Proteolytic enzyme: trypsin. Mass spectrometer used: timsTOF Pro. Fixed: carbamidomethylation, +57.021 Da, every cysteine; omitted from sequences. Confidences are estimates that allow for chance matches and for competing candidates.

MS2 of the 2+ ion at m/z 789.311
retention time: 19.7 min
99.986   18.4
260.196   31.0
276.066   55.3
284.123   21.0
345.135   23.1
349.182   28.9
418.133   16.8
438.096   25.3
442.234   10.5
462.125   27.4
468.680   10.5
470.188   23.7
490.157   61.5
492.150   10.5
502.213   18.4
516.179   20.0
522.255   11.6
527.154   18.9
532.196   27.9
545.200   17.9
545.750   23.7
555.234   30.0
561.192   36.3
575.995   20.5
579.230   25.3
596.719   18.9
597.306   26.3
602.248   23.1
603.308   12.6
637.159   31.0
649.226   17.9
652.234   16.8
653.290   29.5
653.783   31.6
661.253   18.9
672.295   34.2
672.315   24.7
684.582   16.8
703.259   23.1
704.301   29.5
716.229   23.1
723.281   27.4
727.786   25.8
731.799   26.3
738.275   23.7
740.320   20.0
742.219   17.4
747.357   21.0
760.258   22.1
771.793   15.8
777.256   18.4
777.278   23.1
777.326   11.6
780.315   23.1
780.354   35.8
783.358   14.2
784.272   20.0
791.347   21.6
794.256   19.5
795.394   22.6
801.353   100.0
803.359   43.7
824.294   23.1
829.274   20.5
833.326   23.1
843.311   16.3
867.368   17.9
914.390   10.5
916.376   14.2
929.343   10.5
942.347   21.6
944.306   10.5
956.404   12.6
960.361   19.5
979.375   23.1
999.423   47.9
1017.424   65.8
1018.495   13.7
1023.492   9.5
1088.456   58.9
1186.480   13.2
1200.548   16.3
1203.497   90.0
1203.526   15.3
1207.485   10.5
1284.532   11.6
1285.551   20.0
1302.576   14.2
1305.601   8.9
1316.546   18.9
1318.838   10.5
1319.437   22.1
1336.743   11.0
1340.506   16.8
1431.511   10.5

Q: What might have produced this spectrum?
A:
* DCVDATDEHDCLK [confident, 99%]

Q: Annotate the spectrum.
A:
260.196 y2
672.315 y5
801.353 y6
916.376 y7
1017.424 y8
1088.456 y9
1203.497 y10
602.248 y10(2+)
1302.576 y11
731.799 y12(2+)
276.066 b2
490.157 b4
561.192 b5
777.278 b7
1431.511 b12
783.358 y6-H2O
999.423 y8-H2O
1186.480 y10-NH3
1284.532 y11-H2O
1285.551 y11-NH3
723.281 y12-NH3(2+)
780.315 p-H2O(2+)